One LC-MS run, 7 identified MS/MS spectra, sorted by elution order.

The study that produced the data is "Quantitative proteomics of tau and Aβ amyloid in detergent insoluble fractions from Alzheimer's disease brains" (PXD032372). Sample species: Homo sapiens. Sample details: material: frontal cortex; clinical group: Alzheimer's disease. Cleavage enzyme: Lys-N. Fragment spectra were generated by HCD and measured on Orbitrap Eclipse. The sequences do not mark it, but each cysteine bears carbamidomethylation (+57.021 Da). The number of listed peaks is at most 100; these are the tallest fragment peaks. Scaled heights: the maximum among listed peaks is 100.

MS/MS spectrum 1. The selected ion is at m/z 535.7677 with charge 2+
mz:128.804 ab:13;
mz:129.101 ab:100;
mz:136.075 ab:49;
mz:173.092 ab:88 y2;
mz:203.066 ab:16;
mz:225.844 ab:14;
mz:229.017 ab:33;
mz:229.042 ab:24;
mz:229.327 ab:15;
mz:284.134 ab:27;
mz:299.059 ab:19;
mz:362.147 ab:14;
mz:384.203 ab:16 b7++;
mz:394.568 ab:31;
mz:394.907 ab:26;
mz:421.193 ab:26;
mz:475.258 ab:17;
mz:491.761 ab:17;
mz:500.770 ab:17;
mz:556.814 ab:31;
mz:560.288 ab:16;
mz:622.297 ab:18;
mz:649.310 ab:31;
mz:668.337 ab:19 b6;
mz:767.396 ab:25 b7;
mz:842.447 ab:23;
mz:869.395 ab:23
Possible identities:
  KATTHEVMGP	0.90
Formula: C45H75N13O15S; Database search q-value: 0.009

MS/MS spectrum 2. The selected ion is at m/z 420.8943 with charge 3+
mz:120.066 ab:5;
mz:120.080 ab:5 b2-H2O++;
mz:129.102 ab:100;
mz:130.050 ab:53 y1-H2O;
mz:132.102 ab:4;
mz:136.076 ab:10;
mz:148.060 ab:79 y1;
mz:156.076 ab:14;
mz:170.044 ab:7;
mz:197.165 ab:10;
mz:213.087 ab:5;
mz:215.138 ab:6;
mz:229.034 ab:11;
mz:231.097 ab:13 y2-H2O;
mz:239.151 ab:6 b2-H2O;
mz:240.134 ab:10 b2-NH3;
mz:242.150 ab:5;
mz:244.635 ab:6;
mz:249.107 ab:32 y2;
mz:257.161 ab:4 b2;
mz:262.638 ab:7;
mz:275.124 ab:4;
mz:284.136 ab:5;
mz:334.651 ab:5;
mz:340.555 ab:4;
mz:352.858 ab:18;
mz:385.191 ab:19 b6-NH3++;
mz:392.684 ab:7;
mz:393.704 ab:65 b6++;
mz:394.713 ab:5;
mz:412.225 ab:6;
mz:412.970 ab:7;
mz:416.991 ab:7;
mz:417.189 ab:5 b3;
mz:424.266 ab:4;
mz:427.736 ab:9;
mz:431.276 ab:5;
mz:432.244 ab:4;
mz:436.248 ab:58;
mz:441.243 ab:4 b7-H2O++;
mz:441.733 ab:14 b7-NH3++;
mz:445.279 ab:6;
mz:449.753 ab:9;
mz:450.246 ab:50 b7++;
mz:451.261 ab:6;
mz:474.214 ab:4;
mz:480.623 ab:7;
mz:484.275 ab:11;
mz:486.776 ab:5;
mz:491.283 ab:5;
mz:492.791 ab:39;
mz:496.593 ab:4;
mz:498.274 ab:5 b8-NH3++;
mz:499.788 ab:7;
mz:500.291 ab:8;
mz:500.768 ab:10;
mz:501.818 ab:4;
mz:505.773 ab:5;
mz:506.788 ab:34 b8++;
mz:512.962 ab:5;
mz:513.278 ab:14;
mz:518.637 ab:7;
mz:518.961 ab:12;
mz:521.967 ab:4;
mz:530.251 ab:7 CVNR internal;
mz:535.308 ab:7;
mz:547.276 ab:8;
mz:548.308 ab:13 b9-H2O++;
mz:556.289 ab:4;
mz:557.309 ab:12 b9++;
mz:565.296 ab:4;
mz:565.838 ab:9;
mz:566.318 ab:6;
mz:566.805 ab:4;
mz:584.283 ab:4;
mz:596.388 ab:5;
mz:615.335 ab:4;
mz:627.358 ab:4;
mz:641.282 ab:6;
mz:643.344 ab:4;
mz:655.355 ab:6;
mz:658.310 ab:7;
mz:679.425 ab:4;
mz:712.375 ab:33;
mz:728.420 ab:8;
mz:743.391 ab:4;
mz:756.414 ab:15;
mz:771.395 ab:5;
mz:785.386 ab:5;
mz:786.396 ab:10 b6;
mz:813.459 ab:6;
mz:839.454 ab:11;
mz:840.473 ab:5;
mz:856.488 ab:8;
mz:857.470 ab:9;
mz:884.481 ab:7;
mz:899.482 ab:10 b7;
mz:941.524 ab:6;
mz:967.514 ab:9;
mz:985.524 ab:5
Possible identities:
  KQCVNRIITE	0.99
Formula: C52H93N17O17S; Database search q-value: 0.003

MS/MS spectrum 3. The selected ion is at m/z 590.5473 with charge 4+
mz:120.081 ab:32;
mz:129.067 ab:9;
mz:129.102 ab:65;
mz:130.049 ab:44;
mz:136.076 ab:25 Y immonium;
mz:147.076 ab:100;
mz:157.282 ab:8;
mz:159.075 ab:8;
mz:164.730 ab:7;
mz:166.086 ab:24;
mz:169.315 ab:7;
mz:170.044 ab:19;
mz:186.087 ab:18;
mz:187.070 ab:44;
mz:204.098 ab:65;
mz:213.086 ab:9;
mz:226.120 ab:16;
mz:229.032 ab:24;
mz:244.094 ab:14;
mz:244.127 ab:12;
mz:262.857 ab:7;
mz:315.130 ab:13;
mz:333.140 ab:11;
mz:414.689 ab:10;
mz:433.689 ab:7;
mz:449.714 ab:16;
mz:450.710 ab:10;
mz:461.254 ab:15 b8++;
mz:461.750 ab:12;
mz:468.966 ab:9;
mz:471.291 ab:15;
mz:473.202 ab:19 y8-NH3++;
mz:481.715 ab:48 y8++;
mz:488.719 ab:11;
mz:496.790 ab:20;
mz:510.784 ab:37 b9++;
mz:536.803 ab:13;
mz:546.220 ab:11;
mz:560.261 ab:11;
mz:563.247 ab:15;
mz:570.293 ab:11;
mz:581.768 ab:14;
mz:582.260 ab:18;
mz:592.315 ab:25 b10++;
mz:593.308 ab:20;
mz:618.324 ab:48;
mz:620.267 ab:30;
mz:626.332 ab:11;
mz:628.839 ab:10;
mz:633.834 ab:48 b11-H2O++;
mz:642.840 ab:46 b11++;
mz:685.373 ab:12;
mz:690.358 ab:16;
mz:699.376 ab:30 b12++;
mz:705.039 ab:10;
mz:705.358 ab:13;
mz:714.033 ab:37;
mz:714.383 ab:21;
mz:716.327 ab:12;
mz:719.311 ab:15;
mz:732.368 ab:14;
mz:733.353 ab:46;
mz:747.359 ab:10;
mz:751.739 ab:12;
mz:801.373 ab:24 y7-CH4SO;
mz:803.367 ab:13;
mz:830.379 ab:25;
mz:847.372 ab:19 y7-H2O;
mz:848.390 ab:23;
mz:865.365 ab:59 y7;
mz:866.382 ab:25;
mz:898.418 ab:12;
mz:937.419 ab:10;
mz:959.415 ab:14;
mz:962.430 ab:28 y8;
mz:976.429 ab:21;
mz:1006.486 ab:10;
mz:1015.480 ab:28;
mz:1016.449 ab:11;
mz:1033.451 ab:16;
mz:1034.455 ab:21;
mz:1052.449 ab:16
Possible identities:
  KGQPREPQVYTLPPSREEM(+15.99)T	0.90
Formula: C101H163N29O34S; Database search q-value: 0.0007

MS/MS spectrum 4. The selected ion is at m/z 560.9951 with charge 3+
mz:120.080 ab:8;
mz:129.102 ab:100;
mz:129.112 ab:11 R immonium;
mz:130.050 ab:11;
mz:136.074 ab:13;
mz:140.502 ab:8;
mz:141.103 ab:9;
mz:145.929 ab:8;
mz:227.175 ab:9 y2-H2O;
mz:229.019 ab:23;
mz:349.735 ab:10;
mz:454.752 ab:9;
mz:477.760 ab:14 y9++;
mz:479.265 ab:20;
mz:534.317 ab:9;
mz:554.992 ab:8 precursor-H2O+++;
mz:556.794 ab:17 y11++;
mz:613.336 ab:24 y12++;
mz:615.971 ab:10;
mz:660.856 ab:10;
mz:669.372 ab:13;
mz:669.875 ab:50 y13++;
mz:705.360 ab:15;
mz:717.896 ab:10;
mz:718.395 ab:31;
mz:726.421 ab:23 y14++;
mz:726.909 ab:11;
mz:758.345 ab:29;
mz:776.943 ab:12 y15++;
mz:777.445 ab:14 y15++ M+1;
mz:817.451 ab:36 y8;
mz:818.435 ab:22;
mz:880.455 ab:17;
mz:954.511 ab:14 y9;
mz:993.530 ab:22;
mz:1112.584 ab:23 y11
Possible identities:
  KTILISAHGNSSRALL	0.90
Formula: C73H129N23O22; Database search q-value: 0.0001

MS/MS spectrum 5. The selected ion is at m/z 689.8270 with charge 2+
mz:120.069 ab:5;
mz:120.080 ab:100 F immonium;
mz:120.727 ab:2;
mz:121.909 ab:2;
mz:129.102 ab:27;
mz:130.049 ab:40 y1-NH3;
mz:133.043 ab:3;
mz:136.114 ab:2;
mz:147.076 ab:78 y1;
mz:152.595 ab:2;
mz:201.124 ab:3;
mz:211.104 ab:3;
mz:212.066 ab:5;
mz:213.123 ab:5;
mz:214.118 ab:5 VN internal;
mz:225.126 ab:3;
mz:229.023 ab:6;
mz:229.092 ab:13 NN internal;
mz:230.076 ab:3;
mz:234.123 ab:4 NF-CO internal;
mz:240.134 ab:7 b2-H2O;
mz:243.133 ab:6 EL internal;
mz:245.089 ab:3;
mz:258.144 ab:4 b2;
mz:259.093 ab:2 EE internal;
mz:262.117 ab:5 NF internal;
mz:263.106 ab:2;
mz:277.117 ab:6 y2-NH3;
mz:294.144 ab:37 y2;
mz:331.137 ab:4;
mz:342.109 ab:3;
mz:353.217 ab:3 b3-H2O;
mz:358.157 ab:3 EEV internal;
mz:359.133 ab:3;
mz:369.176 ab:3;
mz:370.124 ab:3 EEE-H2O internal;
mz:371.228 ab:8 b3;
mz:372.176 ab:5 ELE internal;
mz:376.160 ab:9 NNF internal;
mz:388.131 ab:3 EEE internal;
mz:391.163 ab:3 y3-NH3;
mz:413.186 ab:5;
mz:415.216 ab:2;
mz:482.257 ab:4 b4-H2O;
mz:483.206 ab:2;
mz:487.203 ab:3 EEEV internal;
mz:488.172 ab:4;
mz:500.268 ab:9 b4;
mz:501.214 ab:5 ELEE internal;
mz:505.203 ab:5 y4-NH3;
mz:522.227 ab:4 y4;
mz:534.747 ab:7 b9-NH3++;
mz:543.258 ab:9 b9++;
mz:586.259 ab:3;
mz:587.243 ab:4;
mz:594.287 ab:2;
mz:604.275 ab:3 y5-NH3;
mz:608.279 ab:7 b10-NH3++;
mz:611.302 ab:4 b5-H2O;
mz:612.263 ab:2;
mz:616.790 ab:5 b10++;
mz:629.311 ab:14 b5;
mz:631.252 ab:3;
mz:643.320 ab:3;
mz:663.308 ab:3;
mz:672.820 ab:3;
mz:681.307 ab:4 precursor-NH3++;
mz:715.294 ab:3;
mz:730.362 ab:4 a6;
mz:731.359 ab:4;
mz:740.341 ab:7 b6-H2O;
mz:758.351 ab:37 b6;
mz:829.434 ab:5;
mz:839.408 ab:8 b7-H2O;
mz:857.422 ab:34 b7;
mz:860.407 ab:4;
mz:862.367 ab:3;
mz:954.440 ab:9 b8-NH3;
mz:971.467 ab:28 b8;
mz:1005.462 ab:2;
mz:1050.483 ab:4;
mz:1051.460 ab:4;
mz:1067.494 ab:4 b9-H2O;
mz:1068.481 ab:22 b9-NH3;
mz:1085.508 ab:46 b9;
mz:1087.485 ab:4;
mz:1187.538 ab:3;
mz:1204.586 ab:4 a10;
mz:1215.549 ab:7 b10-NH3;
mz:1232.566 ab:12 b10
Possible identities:
  KELEEEVNNFQ	0.99
Formula: C59H91N15O23; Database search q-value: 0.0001

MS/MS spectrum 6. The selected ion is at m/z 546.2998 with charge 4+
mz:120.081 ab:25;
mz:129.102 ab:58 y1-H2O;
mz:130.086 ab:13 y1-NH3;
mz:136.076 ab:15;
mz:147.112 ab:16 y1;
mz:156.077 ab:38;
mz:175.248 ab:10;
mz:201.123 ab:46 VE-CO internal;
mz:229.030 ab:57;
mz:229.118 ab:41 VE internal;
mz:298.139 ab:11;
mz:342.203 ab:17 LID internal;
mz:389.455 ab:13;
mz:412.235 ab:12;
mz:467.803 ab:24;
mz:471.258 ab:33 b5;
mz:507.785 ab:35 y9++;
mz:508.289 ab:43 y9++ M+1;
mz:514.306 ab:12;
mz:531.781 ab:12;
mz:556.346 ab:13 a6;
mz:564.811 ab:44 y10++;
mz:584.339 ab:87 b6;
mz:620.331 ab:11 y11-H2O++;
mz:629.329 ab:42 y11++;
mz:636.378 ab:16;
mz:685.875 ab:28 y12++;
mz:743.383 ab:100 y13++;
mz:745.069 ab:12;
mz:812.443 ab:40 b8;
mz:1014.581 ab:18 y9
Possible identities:
  KGVEGLIDIENPNRVAQTTK	0.90
Formula: C93H160N28O32; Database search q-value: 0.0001

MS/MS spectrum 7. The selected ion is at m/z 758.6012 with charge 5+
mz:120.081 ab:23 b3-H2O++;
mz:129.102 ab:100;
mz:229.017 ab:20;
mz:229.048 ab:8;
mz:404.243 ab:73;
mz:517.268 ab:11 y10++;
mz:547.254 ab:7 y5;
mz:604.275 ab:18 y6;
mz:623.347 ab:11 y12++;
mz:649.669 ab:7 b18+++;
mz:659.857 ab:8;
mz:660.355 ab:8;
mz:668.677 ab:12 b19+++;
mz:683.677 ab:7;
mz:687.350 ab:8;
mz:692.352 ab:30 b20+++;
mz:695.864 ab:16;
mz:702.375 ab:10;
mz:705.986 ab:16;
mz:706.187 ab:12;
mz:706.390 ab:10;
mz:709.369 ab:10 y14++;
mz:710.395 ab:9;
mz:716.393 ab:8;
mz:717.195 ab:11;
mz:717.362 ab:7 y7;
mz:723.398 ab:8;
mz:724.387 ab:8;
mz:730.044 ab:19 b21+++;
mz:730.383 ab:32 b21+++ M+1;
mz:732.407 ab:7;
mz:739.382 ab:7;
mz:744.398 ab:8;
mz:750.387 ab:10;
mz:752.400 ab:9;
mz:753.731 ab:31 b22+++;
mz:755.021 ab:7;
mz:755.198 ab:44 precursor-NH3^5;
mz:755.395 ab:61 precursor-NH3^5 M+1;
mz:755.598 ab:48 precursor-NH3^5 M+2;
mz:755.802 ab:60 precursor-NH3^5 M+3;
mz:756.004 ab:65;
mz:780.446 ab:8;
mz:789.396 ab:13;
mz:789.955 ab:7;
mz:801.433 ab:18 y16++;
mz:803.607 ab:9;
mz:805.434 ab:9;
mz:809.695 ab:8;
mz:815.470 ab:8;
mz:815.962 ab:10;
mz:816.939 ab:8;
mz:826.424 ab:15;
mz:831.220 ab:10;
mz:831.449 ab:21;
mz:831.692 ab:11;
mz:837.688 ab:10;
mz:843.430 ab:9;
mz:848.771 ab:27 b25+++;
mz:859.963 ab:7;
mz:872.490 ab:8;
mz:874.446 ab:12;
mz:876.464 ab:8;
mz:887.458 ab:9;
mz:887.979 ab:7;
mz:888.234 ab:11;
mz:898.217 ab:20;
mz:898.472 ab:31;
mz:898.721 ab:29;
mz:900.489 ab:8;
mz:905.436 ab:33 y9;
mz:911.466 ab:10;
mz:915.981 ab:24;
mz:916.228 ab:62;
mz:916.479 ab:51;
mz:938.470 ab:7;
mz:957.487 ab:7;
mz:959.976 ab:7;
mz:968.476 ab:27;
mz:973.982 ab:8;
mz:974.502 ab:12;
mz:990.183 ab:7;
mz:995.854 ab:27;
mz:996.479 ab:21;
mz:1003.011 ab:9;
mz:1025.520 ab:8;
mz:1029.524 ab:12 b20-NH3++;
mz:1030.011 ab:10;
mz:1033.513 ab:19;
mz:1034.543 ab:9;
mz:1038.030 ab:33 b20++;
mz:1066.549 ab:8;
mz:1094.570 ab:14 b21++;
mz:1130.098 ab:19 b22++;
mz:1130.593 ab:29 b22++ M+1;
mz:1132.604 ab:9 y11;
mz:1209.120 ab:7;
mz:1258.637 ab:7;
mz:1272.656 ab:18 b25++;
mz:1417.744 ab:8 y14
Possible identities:
  KAGADEERAETARLTSFIGAIAIGDLVKSTLGPKGMD	0.90
Formula: C163H274N46O55S; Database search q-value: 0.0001